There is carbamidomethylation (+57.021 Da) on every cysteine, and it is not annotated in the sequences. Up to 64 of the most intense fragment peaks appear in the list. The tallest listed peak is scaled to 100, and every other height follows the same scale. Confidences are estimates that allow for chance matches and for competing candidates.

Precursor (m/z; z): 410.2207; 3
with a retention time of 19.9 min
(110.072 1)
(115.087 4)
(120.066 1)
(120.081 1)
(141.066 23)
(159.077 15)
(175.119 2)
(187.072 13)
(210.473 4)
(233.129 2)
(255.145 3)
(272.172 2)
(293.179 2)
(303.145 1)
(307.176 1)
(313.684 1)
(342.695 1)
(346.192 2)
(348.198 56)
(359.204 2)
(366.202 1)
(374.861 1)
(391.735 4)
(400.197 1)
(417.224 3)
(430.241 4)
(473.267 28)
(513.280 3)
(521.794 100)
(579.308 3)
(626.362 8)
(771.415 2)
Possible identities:
1) ADPYRPVASPR (0.99)
Mods: none
Formula: C54H85N17O16
Calculated monoisotopic mass: 1227.6360 Da
Mass error: +3.5 ppm
Intensity explained: 83%
Bond coverage: 9 of 10
From protein: Zinc finger protein ZIC 3 (ZIC3, O60481)
Protein positions: 196-206
Organism: Homo sapiens
Residues whose order the peaks leave open: P6-V7
Peak assignments: 175.119 -> y1 +R, 272.172 -> y2 +P, 359.204 -> y3 +S, 430.241 -> y4 +A, 626.362 -> y6 +PV, 313.684 -> y6(2+), 391.735 -> y7(2+) +R, 473.267 -> y8(2+) +Y, 521.794 -> y9(2+) +P, 348.198 -> y9(3+), 579.308 -> y10(2+) +D, 187.072 -> b2 +AD, 255.145 -> y2-NH3, 513.280 -> y9-NH3(2+), 159.077 -> a2, 417.224 -> internal PYR

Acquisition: This one is from Homo sapiens. Sample conditions: strain: U2OS; material: cells; extract: SUMO-modified peptides enriched; method: Q Exactive HF, fractionated; fraction: fraction 3. Protease: trypsin. Peptide fragmentation: HCD.